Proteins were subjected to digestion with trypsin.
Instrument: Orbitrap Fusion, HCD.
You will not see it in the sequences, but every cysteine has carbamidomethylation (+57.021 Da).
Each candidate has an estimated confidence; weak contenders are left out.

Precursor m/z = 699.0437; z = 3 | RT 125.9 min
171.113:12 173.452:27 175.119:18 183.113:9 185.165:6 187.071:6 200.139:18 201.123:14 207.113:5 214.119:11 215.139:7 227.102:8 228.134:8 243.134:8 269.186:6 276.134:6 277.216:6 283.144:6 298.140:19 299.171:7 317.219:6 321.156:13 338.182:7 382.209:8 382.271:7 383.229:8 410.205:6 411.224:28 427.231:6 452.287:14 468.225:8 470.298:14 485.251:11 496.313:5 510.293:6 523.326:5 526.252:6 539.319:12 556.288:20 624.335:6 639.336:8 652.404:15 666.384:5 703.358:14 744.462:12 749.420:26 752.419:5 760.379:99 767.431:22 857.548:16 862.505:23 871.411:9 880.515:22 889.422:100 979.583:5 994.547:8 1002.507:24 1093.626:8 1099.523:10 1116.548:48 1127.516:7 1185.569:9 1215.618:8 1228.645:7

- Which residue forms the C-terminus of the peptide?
  The residue is arginine (R).

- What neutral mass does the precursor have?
  It is 2094.109 Da, since (m/z − 1.00728) × 3 gives that value.

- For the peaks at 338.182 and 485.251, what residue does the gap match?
  They sit 147.069 apart, and that matches phenylalanine (F) (residue mass 147.068).

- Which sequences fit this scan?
  EVKLPEALVNIEGFAFYR (prob. 99%)

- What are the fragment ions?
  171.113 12 unassigned
173.452 27 unassigned
175.119 18 y1
183.113 9 unassigned
185.165 6 unassigned
187.071 6 internal EG
200.139 18 internal NI-CO
201.123 14 a2
207.113 5 unassigned
214.119 11 internal VN
215.139 7 internal IE-CO
227.102 8 internal PE
228.134 8 internal NI
243.134 8 internal IE
269.186 6 unassigned
276.134 6 internal GFA
277.216 6 unassigned
283.144 6 unassigned
298.140 19 internal PEA
299.171 7 unassigned
317.219 6 unassigned
321.156 13 y2-NH3
338.182 7 y2
382.209 8 unassigned
382.271 7 unassigned
383.229 8 unassigned
410.205 6 unassigned
411.224 28 internal LPEA
427.231 6 unassigned
452.287 14 b4-H2O
468.225 8 y3-NH3
470.298 14 b4
485.251 11 y3
496.313 5 unassigned
510.293 6 internal PEALV
523.326 5 unassigned
526.252 6 unassigned
539.319 12 unassigned
556.288 20 y4
624.335 6 internal PEALVN
639.336 8 unassigned
652.404 15 unassigned
666.384 5 unassigned
703.358 14 y5
744.462 12 unassigned
749.420 26 b7-H2O
752.419 5 unassigned
760.379 99 y6
767.431 22 b7
857.548 16 unassigned
862.505 23 b8-H2O
871.411 9 y7-H2O
880.515 22 b8
889.422 100 y7
979.583 5 b9
994.547 8 unassigned
1002.507 24 y8
1093.626 8 b10
1099.523 10 y9-NH3
1116.548 48 y9
1127.516 7 unassigned
1185.569 9 unassigned
1215.618 8 y10
1228.645 7 unassigned

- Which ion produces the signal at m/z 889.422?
  The ion y7 gives the peak at m/z 889.422; it corresponds to the last 7 residues (EGFAFYR), charge 1+.